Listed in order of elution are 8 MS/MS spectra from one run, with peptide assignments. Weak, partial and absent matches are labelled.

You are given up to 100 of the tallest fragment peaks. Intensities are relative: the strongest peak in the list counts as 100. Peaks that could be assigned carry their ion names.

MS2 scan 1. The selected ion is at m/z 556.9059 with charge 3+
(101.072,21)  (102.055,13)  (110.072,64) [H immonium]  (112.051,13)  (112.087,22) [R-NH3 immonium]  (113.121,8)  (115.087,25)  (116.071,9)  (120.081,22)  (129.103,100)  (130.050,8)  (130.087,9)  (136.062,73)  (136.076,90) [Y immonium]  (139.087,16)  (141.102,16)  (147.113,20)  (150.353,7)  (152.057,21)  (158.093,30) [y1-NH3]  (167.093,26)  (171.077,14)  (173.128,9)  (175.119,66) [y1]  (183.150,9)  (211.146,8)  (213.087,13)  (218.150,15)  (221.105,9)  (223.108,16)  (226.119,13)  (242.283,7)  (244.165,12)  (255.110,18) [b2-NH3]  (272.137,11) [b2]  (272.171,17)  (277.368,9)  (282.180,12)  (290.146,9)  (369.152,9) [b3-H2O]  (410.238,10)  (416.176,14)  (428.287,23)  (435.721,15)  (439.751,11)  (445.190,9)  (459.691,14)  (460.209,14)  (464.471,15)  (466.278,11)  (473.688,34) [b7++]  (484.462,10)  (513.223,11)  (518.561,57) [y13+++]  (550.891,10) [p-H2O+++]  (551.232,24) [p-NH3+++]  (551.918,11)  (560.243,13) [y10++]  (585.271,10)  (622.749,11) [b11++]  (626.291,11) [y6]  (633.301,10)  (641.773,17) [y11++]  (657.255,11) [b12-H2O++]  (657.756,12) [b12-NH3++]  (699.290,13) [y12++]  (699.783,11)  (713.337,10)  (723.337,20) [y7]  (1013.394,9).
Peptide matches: {"DRDYSDH[Carbamidomethyl]PSGGSYR": "60%", "DRDYSD[Carbamidomethyl]HPSGGSYR": "10%"}

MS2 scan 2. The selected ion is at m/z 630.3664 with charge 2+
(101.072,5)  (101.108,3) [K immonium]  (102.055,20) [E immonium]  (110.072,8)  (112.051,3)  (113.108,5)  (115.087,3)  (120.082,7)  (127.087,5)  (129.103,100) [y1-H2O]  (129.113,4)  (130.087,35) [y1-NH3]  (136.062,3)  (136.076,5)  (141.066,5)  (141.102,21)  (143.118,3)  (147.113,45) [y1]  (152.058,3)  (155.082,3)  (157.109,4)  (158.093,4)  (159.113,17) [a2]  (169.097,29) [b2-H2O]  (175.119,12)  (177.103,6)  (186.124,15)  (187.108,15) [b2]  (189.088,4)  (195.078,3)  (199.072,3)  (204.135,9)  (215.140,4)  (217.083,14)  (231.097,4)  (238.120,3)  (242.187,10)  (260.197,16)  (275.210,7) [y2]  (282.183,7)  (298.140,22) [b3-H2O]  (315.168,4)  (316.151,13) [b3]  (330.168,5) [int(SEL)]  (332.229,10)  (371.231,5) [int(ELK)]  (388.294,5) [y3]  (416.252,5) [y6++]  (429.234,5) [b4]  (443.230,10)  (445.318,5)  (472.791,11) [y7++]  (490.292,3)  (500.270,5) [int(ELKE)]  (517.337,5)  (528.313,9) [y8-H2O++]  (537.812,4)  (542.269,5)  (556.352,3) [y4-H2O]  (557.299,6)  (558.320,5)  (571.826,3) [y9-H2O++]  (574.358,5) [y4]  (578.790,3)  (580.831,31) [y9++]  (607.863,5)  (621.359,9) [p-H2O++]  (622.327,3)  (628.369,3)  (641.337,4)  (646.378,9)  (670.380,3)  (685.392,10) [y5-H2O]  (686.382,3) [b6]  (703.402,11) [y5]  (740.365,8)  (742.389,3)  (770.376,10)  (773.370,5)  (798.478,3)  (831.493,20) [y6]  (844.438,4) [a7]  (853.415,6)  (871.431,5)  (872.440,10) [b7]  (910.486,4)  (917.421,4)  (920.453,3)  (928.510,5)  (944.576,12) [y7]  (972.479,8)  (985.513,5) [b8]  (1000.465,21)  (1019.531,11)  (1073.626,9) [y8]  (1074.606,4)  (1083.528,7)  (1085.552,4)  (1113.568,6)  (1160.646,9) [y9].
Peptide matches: {"VSELKEE[Carbamidomethyl]LKK": "30%", "VSELK[Carbamidomethyl]EELKK": "20%", "VSELKEELK[Carbamidomethyl]K": "15%", "VSELKE[Carbamidomethyl]ELKK": "10%"}

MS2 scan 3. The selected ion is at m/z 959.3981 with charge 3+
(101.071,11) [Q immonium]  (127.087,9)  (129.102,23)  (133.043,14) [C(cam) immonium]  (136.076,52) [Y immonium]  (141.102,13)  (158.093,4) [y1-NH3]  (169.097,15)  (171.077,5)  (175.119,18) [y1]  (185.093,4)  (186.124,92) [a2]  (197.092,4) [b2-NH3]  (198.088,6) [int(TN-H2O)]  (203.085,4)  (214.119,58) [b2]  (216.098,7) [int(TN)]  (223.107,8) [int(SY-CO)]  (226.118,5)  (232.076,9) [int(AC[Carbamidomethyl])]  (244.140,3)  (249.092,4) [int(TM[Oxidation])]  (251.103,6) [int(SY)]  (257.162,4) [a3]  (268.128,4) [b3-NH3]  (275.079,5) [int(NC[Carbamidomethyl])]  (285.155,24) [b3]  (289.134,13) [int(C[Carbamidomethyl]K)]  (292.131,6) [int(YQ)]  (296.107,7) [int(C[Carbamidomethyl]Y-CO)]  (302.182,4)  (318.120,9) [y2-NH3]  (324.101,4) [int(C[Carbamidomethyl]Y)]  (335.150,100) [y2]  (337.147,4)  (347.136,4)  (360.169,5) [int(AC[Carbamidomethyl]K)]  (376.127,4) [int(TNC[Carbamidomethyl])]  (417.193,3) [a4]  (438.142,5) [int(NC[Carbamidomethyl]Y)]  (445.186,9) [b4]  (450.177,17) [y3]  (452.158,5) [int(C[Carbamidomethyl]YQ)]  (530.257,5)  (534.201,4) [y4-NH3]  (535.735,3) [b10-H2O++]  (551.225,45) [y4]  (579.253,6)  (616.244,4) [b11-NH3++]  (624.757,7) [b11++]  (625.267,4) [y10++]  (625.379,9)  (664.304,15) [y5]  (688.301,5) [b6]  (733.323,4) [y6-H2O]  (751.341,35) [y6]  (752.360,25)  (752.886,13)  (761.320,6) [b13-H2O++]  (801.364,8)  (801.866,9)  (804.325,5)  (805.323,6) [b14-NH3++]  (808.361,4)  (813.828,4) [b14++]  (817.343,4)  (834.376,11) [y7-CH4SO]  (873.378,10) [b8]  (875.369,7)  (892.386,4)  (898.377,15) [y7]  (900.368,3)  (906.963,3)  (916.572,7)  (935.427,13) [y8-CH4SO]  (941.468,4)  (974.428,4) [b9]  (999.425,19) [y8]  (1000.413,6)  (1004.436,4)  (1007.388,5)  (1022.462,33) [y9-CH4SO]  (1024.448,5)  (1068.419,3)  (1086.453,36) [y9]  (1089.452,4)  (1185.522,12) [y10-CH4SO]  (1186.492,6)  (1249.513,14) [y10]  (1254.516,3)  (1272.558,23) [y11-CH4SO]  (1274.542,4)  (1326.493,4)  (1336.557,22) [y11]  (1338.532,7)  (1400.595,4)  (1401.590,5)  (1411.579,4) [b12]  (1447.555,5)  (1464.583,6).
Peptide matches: {"NVAC[Carbamidomethyl]KN[Deamidated]GQTNC[Carbamidomethyl]YQSYSTM[Oxidation]SITDC[Carbamidomethyl]R via the M+1 peak": "90%"}
Modifications: carbamidomethylation on C4, deamidation on N6, carbamidomethylation on C11, oxidation on M18 and carbamidomethylation on C23
Monoisotopic mass: 2874.1677 Da
Share of listed intensity explained: 76%
From protein: Ribonuclease pancreatic (RNASE1, P61823)
Order not fixed by the main ion series: N1-V2, K5-N6, G7-Q8, N10-C11

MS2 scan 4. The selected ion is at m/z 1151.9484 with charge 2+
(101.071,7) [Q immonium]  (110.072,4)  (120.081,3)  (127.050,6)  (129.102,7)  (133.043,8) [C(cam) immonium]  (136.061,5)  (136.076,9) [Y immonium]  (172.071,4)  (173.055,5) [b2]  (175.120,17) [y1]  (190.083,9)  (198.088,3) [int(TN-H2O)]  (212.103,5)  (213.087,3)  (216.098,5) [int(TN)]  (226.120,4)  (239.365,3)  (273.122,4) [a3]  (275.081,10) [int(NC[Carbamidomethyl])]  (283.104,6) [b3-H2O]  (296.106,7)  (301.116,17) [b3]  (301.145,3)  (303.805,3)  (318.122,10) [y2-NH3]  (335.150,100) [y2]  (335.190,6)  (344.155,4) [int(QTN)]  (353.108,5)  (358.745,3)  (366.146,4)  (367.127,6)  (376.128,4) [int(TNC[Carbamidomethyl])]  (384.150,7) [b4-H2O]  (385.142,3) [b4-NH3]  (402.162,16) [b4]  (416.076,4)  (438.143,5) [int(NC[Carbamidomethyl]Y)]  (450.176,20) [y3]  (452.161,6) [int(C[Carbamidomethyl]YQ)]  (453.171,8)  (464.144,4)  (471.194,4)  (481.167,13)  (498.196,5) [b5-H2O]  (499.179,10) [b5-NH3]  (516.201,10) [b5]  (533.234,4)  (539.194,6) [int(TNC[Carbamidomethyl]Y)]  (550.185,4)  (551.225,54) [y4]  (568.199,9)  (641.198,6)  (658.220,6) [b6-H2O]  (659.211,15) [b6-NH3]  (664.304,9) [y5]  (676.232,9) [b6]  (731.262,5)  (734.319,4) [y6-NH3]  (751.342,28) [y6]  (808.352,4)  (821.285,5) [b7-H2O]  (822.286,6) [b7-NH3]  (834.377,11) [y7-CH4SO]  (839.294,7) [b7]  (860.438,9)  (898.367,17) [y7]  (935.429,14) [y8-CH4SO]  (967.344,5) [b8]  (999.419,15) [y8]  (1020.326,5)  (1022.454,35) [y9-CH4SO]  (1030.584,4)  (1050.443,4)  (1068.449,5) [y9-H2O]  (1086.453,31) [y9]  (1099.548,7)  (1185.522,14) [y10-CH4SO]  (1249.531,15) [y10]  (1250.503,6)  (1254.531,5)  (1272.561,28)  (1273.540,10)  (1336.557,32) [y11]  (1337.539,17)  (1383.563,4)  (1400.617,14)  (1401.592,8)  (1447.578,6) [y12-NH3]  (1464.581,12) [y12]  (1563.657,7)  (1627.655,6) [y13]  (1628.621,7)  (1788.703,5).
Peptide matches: {"N[Deamidated]GQTNC[Carbamidomethyl]YQSYSTM[Oxidation]SITDC[Carbamidomethyl]R": "98%"}
Modifications: deamidation on N1, carbamidomethylation on C6, oxidation on M13 and carbamidomethylation on C18
Monoisotopic mass: 2301.8936 Da
Mass error: -4.9 ppm
Share of listed intensity explained: 69%
From protein: Ribonuclease pancreatic (RNASE1, P61823)
Order not fixed by the main ion series: N1-G2

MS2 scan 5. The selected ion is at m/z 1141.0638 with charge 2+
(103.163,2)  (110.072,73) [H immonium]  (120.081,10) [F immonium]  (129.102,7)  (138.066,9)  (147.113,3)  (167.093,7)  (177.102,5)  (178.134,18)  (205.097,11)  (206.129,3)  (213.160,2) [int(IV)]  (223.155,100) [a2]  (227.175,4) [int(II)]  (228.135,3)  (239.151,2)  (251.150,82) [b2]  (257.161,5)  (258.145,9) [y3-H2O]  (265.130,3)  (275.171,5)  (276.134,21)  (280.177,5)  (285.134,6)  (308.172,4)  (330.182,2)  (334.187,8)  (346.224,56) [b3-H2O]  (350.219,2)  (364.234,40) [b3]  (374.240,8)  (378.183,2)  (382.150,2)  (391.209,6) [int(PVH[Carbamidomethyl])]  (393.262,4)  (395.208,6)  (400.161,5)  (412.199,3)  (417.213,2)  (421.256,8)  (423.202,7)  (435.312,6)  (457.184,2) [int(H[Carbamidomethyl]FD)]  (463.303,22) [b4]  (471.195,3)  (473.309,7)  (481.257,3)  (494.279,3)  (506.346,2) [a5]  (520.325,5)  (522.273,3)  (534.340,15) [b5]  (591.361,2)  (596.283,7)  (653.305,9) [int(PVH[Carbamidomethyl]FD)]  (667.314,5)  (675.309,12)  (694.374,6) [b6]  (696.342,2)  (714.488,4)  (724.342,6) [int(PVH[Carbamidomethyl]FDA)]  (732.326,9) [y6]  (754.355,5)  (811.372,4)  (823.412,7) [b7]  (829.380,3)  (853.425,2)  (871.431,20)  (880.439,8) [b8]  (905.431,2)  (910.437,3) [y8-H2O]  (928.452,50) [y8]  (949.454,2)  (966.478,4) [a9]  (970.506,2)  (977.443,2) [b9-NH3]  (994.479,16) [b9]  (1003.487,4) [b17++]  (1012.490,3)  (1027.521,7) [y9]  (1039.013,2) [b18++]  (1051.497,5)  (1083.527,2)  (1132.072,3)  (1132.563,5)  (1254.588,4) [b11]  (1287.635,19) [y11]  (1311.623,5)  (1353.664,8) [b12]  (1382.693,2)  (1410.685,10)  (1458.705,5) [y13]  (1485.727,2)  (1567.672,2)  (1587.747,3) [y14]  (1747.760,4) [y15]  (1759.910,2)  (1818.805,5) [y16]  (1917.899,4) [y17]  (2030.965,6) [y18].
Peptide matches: {"HIIVAC[Carbamidomethyl]EGNPYVPVH[Carbamidomethyl]FDASV": "55%", "HIIVAC[Carbamidomethyl]EGNPYVPVHFD[Carbamidomethyl]ASV": "10%"}

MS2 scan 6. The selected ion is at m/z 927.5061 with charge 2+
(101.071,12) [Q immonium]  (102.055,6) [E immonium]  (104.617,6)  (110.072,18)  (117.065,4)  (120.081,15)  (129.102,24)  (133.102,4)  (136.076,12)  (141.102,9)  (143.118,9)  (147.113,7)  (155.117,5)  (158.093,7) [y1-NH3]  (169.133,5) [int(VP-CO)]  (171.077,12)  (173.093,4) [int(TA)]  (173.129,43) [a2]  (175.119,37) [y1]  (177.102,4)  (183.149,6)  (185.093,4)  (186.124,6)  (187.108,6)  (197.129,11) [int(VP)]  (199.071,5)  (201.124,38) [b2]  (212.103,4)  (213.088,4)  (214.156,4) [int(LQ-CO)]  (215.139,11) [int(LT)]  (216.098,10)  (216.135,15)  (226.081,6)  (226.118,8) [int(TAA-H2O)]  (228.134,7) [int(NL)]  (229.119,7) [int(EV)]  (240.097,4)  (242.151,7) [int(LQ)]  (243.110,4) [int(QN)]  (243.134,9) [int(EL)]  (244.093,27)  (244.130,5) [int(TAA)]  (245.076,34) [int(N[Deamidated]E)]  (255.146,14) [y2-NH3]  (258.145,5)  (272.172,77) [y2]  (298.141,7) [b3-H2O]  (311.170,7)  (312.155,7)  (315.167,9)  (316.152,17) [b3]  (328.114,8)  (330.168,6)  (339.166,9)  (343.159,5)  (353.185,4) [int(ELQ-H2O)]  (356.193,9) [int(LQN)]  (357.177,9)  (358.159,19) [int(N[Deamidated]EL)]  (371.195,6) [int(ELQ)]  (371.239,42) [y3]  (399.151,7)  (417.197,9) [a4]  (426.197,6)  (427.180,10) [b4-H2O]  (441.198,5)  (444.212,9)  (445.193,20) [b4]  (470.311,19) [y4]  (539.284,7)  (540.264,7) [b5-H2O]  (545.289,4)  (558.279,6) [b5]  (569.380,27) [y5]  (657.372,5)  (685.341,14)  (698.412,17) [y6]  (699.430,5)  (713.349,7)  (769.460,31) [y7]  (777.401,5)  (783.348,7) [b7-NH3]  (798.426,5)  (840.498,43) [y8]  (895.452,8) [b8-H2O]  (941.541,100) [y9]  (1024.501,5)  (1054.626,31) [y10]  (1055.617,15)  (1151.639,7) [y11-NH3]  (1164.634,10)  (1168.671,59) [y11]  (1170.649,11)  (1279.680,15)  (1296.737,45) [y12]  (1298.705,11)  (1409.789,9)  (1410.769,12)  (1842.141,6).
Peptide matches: {"TVN[Deamidated]ELQNLTAAEVVVPR": "95%"}
Modifications: deamidation on N3
Monoisotopic mass: 1852.9894 Da
Mass error: +4.4 ppm
Share of listed intensity explained: 66%
From protein: Insulin-like growth factor 2 mRNA-binding protein 1 (IGF2BP1, Q9NZI8)
Order not fixed by the main ion series: T1-V2

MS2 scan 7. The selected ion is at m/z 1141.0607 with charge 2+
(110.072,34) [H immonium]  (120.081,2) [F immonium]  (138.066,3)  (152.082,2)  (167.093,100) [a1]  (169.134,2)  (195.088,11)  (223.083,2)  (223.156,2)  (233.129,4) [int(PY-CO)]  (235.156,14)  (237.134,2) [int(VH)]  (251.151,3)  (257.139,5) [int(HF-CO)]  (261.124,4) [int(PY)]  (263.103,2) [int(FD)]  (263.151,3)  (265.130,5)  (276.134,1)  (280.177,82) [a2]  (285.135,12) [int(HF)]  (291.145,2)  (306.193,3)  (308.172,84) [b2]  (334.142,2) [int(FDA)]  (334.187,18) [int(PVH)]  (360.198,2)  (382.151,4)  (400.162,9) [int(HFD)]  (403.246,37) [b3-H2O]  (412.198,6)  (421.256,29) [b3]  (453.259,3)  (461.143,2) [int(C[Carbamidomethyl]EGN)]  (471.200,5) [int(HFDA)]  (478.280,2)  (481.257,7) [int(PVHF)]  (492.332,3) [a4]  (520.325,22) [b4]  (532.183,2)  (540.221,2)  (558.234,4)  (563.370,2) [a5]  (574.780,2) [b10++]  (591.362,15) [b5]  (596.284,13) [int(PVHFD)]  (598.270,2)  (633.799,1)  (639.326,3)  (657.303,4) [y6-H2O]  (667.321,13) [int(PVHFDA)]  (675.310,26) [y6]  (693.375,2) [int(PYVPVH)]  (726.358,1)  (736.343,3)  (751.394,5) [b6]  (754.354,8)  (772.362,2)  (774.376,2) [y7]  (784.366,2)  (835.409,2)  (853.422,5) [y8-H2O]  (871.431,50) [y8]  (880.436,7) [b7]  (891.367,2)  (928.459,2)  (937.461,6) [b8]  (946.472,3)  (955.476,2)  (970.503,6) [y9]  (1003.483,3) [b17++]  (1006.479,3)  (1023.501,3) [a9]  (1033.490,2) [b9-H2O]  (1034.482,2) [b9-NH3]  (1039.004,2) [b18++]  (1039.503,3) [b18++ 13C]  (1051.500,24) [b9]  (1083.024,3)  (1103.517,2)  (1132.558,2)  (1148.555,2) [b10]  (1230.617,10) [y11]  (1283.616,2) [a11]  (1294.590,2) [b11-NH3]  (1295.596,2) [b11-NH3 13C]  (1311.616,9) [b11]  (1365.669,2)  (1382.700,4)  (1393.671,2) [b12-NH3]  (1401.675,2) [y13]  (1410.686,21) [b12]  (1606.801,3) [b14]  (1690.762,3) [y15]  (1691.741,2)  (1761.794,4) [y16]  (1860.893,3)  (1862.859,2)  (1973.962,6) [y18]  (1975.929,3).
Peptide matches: {"H[Carbamidomethyl]IIVAC[Carbamidomethyl]EGNPYVPVHFDASV": "60%", "[Carbamidomethyl]-HIIVAC[Carbamidomethyl]EGNPYVPVHFDASV": "30%"}
From protein: Ribonuclease pancreatic (RNASE1, P61823)

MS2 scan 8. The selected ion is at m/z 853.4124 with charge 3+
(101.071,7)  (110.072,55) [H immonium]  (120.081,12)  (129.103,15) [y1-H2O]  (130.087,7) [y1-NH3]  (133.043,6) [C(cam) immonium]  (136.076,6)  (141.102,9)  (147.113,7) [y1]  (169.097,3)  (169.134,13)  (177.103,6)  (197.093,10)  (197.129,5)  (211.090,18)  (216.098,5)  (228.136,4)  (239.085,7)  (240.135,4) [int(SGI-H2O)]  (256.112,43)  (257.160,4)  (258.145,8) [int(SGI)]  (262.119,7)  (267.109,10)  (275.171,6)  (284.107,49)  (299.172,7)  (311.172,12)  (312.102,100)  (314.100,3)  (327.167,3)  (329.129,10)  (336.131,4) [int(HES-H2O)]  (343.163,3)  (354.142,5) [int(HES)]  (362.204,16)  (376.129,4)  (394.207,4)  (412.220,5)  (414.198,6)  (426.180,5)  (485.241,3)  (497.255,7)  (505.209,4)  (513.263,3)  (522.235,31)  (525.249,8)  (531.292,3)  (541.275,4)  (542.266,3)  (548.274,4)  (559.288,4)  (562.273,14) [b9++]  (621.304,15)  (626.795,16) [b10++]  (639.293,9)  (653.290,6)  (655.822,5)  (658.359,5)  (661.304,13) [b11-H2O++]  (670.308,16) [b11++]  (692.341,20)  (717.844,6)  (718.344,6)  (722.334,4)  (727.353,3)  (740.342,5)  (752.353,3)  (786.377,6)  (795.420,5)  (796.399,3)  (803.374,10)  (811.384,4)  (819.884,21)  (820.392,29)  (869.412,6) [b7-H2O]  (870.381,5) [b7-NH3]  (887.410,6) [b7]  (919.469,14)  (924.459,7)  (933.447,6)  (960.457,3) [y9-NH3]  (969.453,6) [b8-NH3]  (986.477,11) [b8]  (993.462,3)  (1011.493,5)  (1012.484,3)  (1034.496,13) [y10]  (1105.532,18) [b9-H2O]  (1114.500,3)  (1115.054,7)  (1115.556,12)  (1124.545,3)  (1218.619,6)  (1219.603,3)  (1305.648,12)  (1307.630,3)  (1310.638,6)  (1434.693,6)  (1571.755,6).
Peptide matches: {"TRDRTC[Carbamidomethyl]PVHESPSGIDTSETSPK via the M+1 peak": "85%"}
Modifications: carbamidomethylation on C6
Monoisotopic mass: 2556.1874 Da
Share of listed intensity explained: 24%
From protein: GON-4-like protein (GON4L, Q3T8J9)
Order not fixed by the main ion series: T1-P7, P12-S13, G14-P22

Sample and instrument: Species in the dataset: Escherichia coli and Homo sapiens. UV crosslinking of cells, OOPS interface enrichment of RNA-protein complexes, RNase release of proteins, tryptic digestion; nanoLC C18 50 cm, data-dependent top-20 HCD on Q Exactive (HEK293) or Orbitrap Lumos. Sample conditions: strain: HEK-293; material: cells; method: Q Exactive, data-dependent HCD, unlabeled. The digest was prepared with trypsin. Which fragmentation method? HCD.